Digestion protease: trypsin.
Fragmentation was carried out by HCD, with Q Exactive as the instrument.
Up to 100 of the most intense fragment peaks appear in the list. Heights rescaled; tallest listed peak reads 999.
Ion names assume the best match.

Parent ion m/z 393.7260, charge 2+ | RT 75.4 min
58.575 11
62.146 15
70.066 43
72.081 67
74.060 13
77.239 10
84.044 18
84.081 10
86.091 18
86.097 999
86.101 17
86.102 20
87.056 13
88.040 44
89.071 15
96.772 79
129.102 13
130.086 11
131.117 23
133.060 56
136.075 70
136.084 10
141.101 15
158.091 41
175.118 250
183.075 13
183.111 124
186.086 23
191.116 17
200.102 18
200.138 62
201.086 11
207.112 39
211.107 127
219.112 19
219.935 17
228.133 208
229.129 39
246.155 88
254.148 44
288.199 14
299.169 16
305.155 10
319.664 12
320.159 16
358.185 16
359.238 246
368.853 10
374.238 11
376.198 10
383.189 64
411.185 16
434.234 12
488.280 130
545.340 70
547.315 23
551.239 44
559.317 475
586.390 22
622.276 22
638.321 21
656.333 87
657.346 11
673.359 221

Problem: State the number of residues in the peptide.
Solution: 7 residues.

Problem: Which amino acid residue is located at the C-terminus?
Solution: Arginine, symbol R.

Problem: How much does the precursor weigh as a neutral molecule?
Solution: Subtract 1.00728 from the m/z and multiply the result by 2: 785.437 Da.

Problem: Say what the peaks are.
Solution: {"175.118": "y(1)", "246.155": "y(2)", "359.238": "y(3)", "488.280": "y(4)", "559.317": "y(5)", "673.359": "y(6)", "228.133": "b(2)", "299.169": "b(3)", "158.091": "y(1)-NH3", "229.129": "y(2)-NH3", "656.333": "y(6)-NH3", "211.107": "b(2)-NH3", "411.185": "b(4)-NH3", "200.138": "a(2)", "183.075": "int. AE-H2O", "186.086": "int. NA", "201.086": "int. AE", "84.044": "immonium E-H2O", "86.097": "immonium L/I", "87.056": "immonium N"}

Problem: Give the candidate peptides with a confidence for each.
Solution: LNAEIAR
Reliability: 99%
Other candidates: n/a